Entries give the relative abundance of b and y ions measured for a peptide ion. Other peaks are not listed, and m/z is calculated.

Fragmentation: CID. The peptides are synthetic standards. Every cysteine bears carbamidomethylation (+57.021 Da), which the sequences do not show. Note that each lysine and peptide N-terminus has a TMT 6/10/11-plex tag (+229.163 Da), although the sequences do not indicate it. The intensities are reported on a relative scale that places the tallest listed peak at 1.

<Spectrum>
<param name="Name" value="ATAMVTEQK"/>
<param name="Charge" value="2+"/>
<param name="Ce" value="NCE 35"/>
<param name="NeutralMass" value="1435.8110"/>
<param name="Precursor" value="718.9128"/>
<mzs>1136.618 1061.550 1035.571 964.534 933.491 833.493 804.449 734.425 703.401 633.377 604.333 568.813 504.334 473.292 402.255 376.276 301.207</mzs>
<intensities>0.37 0.19 0.26 0.34 0.33 0.36 0.19 0.52 1.00 0.38 0.65 0.03 0.46 0.34 0.21 0.31 0.18</intensities>
<ion>"y8" "b8" "y7" "y6" "b7" "y5" "b6" "y4" "b5" "y3" "b4" "y8 2+" "y2" "b3" "b2" "y1" "b1"</ion>
</Spectrum>

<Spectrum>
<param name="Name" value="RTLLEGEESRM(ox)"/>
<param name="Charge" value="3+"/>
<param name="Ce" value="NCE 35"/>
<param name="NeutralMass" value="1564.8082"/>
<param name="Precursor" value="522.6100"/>
<mzs>724.293 579.322 514.801 487.319 421.768 409.186</mzs>
<intensities>0.14 1.00 0.07 0.14 0.36 0.21</intensities>
<ion>"y6" "b8 2+" "b7 2+" "b2" "b5 2+" "y3"</ion>
</Spectrum>

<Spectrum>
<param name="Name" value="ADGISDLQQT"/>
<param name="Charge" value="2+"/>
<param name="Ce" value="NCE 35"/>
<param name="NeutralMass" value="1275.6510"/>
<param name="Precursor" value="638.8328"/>
<mzs>1029.541 976.458 901.483 861.431 788.399 691.326 673.372 604.294 586.340 489.267 473.256 416.234 376.183 301.207 248.124</mzs>
<intensities>1.00 0.01 0.75 0.04 0.45 0.21 0.22 0.06 0.58 0.06 0.01 0.06 0.15 0.03 0.28</intensities>
<ion>"b8" "y9" "b7" "y8" "b6" "y6" "b5" "y5" "b4" "y4" "b3" "b2" "y3" "b1" "y2"</ion>
</Spectrum>

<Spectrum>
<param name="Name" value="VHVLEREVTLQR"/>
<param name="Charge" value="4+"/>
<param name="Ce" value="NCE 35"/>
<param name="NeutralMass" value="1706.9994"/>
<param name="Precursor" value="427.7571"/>
<mzs>703.422 646.880 621.862 616.378 596.356 572.328 565.366 546.822 517.309 515.786 511.970 466.298 460.597 451.264 416.262 414.910 404.250 397.906 381.888 364.884 339.729 329.239 321.869 303.178 301.179 283.187 259.158 233.652 208.634 175.119</mzs>
<intensities>0.04 0.06 0.28 0.02 0.04 1.00 0.05 0.03 0.10 0.38 0.02 0.70 0.03 0.08 0.13 0.13 0.02 0.05 0.02 0.07 0.03 0.15 0.02 0.06 0.05 0.10 0.01 0.22 0.01 0.02</intensities>
<ion>"b10 2+" "b9 2+" "y10 2+" "y5" "b8 2+" "y9 2+" "b3" "b7 2+" "y4" "y8 2+" "b11 3+" "b2" "y11 3+" "y7 2+" "y3" "y10 3+" "b5 2+" "b8 3+" "y9 3+" "b7 3+" "b4 2+" "b1" "b6 3+" "y2" "y7 3+" "b3 2+" "y4 2+" "b2 2+" "y3 2+" "y1"</ion>
</Spectrum>

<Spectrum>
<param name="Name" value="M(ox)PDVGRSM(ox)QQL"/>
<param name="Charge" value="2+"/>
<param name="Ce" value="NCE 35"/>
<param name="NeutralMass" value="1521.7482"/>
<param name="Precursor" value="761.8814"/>
<mzs>1146.557 934.477 696.334 589.285 525.256 377.206</mzs>
<intensities>0.50 1.00 0.12 0.62 0.62 0.25</intensities>
<ion>"y10" "y8" "b10 2+" "b3" "y9 2+" "b1"</ion>
</Spectrum>

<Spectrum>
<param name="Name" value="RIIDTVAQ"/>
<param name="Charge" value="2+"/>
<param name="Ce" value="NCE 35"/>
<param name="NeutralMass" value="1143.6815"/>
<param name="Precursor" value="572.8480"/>
<mzs>998.620 927.582 828.514 727.466 646.341 612.439 533.257 499.355 464.295 418.230 414.761 386.271 364.237 317.182 218.114</mzs>
<intensities>0.45 0.30 0.09 0.28 0.01 0.09 0.11 1.00 0.62 0.06 0.19 0.08 0.79 0.01 0.19</intensities>
<ion>"b7" "b6" "b5" "b4" "y6" "b3" "y5" "b2" "b6 2+" "y4" "b5 2+" "b1" "b4 2+" "y3" "y2"</ion>
</Spectrum>

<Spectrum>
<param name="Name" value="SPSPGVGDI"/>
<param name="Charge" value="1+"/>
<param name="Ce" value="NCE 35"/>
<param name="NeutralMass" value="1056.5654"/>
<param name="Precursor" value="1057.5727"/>
<mzs>926.478 811.451 754.430 741.378 655.361 644.325 557.293 501.287 317.202</mzs>
<intensities>1.00 0.12 0.27 0.29 0.07 0.02 0.50 0.19 0.04</intensities>
<ion>"b8" "b7" "b6" "y8" "b5" "y7" "y6" "b3" "b1"</ion>
</Spectrum>

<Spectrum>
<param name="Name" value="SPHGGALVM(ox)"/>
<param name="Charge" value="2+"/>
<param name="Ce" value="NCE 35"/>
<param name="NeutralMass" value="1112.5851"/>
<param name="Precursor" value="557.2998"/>
<mzs>948.546 849.478 797.397 736.394 665.357 608.335 551.314 506.264 474.777 449.243 425.243 399.202 378.206 368.701 333.182 317.202 265.122 166.053</mzs>
<intensities>0.11 0.18 0.02 0.10 0.02 0.02 0.07 0.03 0.75 0.02 1.00 0.02 0.03 0.49 0.05 0.02 0.09 0.03</intensities>
<ion>"b8" "b7" "y8" "b6" "b5" "b4" "b3" "y5" "b8 2+" "y4" "b7 2+" "y8 2+" "y3" "b6 2+" "b5 2+" "b1" "y2" "y1"</ion>
</Spectrum>

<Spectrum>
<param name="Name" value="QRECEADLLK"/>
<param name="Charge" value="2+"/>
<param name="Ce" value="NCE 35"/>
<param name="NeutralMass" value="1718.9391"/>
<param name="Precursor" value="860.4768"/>
<mzs>1362.725 1344.678 1231.594 1206.624 1118.510 1077.581 1003.483 932.446 917.551 803.403 788.508 717.471 681.866 672.843 643.372 616.301 603.815 602.444 559.759 514.330 502.245 489.360 376.276 358.229</mzs>
<intensities>0.07 0.20 0.04 0.07 1.00 0.04 0.06 0.17 0.02 0.07 0.24 0.11 0.04 0.04 0.05 0.05 0.03 0.92 0.11 0.04 0.02 0.09 0.32 0.04</intensities>
<ion>"y9" "b9" "b8" "y8" "b7" "y7" "b6" "b5" "y6" "b4" "y5" "y4" "y9 2+" "b9 2+" "b3" "b8 2+" "y8 2+" "y3" "b7 2+" "b2" "b6 2+" "y2" "y1" "b1"</ion>
</Spectrum>

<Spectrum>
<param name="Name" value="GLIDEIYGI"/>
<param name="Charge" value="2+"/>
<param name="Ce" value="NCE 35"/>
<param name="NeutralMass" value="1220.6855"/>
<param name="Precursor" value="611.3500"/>
<mzs>1090.598 1033.577 870.513 757.429 594.313 513.360 465.271 400.276 352.187 189.123</mzs>
<intensities>0.19 0.39 1.00 0.09 0.39 0.06 0.06 0.02 0.43 0.11</intensities>
<ion>"b8" "b7" "b6" "b5" "y5" "b3" "y4" "b2" "y3" "y2"</ion>
</Spectrum>